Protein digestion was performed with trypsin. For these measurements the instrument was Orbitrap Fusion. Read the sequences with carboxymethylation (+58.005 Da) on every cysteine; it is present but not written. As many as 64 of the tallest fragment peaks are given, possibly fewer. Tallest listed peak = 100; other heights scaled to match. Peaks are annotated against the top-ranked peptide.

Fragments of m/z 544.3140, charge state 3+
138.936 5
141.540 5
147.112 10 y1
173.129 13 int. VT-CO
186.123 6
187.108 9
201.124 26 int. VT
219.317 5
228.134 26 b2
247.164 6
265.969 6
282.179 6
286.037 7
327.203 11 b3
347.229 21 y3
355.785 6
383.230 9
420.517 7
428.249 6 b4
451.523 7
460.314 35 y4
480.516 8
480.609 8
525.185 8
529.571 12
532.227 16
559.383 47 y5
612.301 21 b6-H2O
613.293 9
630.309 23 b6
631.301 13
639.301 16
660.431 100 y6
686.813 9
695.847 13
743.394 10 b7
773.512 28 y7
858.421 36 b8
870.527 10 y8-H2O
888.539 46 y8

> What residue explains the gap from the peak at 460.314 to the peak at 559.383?
The interval measures 99.069 and matches valine (V), residue mass 99.068.

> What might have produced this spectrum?
1. INVTDSLDLTVLSIK (0.99)

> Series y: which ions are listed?
y1, y3, y4, y5, y6, y7 and y8.

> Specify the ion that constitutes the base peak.
Assignment for m/z 660.431: y6, i.e. the last 6 residues (TVLSIK), charge 1+.